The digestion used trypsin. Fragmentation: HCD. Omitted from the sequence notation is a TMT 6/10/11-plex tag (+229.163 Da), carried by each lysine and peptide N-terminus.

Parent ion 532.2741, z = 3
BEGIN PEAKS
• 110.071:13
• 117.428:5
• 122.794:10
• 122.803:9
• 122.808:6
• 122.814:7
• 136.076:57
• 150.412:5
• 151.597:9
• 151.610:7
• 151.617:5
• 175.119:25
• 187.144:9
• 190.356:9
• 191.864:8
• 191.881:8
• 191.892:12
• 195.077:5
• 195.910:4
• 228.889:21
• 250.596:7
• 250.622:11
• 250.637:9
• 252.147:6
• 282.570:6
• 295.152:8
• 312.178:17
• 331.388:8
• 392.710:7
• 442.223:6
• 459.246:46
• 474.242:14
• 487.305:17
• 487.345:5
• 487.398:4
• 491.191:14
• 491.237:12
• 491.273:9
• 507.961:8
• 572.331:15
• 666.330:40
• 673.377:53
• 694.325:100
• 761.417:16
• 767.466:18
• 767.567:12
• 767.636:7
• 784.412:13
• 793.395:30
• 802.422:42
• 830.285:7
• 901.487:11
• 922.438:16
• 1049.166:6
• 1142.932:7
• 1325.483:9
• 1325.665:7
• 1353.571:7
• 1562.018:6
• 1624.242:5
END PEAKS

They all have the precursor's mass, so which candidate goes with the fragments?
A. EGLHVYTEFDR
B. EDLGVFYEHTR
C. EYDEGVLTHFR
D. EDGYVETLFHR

D: EDGYVETLFHR. Matched fragment ions of the b and y series: 1 for A, 2 for B, 4 for C and 11 for D.

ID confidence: 99%
Peak annotations: {"175.119": "y1 +R", "312.178": "y2 +H", "459.246": "y3 +F", "572.331": "y4 +L", "673.377": "y5 +T", "802.422": "y6 +E", "901.487": "y7 +V", "474.242": "b2 +ED", "694.325": "b4 +GY", "793.395": "b5 +V", "922.438": "b6 +E", "295.152": "y2-NH3", "442.223": "y3-NH3", "784.412": "y6-H2O", "392.710": "y6-H2O^2", "666.330": "a4", "110.071": "imm H", "136.076": "imm Y"}